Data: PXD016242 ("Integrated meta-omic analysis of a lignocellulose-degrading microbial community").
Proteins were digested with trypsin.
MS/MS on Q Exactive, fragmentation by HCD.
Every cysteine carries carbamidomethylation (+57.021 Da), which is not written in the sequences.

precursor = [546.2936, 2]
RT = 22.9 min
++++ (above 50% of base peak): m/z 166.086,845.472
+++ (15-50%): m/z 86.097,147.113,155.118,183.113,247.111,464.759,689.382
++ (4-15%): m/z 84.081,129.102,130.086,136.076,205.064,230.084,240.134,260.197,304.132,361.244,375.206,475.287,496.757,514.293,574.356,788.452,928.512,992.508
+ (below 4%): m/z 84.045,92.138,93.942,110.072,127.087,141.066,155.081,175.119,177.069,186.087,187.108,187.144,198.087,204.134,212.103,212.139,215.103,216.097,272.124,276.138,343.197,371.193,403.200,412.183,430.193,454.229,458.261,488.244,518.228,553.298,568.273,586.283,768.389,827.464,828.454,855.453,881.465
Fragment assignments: 147.11 y1+ +K; 260.20 y2+ +L; 361.24 y3+ +T; 475.29 y4+ +N; 574.36 y5+ +V; 689.38 y6+ +D; 788.45 y7+ +V; 845.47 y8+ +G; 992.51 y9+ +M(ox); 496.76 y9++; 247.11 b2+ +VM(ox); 304.13 b3+ +G; 403.20 b4+ +V; 518.23 b5+ +D; 129.10 y1-H2O+; 130.09 y1-NH3+; 458.26 y4-NH3+; 827.46 y8-H2O+; 928.51 y9-CH4SO+; 464.76 y9-CH4SO++; 488.24 y9-NH3++; 183.11 b2-CH4SO+; 240.13 b3-CH4SO+; 454.23 b5-CH4SO+; 553.30 b6-CH4SO+; 768.39 b8-CH4SO+; 276.14 a3+; 375.21 a4+; 514.29 precursor-CH4SO++; 177.07 M(ox)G-CO internal; 187.11 VD-CO internal; 198.09 NT-H2O internal; 205.06 M(ox)G internal; 215.10 VD internal; 216.10 NT internal; 272.12 GVD internal; 371.19 GVDV internal; 430.19 DVNT internal; 84.08 imm K-NH3; 86.10 imm L/I
Hits:
* VM(ox)GVDVNTLK | 99%
PTMs: oxidation on M2 | Formula: C46H82N12O16S | Theoretical neutral mass: 1090.5692 Da | Explained intensity: 67% | Bond coverage: 9 of 9 | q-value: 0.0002 | Species: Acetivibrio thermocellus | Order taken from the database: none